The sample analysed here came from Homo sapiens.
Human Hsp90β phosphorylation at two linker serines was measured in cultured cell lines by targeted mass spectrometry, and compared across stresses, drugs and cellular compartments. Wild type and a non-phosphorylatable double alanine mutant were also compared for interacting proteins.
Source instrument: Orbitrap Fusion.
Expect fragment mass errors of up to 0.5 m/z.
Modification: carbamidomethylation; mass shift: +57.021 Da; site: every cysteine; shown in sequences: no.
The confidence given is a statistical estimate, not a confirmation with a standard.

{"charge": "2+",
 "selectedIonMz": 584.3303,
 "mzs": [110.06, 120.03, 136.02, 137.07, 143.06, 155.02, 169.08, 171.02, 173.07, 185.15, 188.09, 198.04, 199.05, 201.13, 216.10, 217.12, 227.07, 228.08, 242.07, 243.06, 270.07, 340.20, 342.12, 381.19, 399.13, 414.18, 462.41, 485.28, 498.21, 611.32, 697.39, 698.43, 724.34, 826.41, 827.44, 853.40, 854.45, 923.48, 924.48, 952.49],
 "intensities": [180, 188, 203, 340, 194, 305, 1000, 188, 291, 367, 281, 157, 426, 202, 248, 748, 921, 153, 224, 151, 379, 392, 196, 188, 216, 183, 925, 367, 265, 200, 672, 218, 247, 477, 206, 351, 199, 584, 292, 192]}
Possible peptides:
1. LMPEIVATASK(+8) (confidence 0.99)
Modifications: a heavy SILAC label on K11
Elemental formula: C45[13C]6H90N10[15N]2O16S
Precursor mass error: +0.0 ppm
Marked peaks:
462.41	y9++
227.07	b2-H2O
217.12	a2
697.39	y7
923.48	y9
826.41	y8
485.28	y5
137.07	y1-H2O
155.02	y1
924.48	y9 M+1
242.07	y2
698.43	y7 M+1
827.44	y8 M+1
342.12	b3
414.18	y4